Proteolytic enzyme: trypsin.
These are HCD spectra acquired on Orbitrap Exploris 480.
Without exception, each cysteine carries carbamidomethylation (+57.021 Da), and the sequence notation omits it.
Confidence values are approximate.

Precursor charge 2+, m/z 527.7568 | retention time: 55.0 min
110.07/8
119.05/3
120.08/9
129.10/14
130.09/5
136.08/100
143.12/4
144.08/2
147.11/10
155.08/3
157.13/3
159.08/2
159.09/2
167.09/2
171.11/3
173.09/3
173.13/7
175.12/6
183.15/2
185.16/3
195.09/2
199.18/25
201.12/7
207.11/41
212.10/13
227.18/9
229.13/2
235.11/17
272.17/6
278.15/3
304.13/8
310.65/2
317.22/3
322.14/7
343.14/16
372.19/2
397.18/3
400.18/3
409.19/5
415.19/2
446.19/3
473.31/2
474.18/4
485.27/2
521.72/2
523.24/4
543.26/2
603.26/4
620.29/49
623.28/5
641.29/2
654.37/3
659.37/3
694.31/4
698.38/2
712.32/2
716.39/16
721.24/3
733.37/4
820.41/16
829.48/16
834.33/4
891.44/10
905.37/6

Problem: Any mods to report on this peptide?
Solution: No, nothing to report.

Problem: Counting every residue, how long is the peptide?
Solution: Number of residues: 9.

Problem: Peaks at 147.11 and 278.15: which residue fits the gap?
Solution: The observed gap, 131.04, agrees with the residue mass of methionine (M), 131.04.

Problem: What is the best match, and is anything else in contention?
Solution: YASLPNMMK - 99%

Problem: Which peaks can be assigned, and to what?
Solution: Imm-Y (136.08) | y_5+ (620.29) | a_2+ (207.11) | b_2+ (235.11) | y_7+ (820.41) | int PNM (343.14) | y_1-H2O+ (129.10) | int PN (212.10) | y_1+ (147.11) | y_8+ (891.44) | b_3-H2O+ (304.13) | int SL (201.12) | b_3+ (322.14) | int SL-CO (173.13) | y_3+ (409.19) | y_1-NH3+ (130.09) | int PNMM (474.18) | y_6+ (733.37) | y_4+ (523.24) | y_5-NH3+ (603.26) | y_2+ (278.15) | y_5++ (310.65) | int AS (159.08)

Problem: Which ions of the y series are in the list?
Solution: y1, y2, y3, y4, y5, y6, y7 and y8.

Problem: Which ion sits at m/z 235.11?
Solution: That's b_2+ at m/z 235.11, in other words the first 2 residues (YA), charge 1+.

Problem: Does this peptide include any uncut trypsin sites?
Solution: Zero missed sites.